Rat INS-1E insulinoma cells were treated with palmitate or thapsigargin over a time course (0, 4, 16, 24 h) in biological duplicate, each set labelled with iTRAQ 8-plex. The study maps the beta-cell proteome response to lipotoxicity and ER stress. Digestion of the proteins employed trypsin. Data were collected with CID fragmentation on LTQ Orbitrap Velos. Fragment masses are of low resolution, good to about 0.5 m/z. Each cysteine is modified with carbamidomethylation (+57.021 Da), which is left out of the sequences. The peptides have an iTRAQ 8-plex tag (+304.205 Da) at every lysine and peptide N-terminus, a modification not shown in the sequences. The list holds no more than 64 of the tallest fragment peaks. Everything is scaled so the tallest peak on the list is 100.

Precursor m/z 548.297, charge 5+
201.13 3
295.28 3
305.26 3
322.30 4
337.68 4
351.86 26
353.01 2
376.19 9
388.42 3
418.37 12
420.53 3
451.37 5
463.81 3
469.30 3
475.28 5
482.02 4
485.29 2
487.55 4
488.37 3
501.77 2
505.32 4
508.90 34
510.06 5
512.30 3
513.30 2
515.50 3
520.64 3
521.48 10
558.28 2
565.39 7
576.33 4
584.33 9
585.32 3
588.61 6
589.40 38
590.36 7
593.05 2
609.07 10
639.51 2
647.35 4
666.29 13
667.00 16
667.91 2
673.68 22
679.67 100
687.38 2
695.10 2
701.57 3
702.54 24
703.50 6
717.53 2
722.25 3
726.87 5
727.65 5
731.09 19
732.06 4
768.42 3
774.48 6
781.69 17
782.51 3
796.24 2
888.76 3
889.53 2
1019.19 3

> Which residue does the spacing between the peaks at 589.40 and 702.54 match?
The interval measures 113.14 and matches leucine or isoleucine (L/I), residue mass 113.08.

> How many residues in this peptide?
It has 18 residues.

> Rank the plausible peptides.
LGNLPYDVTEDSIKDFFR (very strong, 99%)

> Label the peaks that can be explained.
y2 322.30, b4++ 351.86, b1 418.37, y3 469.30, b2 475.28, y5++ 508.90, y10+++ 521.48, y4 584.33, y4 M+1 585.32, b3 589.40, b3 M+1 590.36, y7++ 609.07, y8++ 666.29, y14-H2O+++ or y14-NH3+++ 673.68, y14+++ 679.67, b4 702.54, b4 M+1 703.50, y9++ 731.09, y10++ 781.69

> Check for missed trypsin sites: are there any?
n = 1; after K14.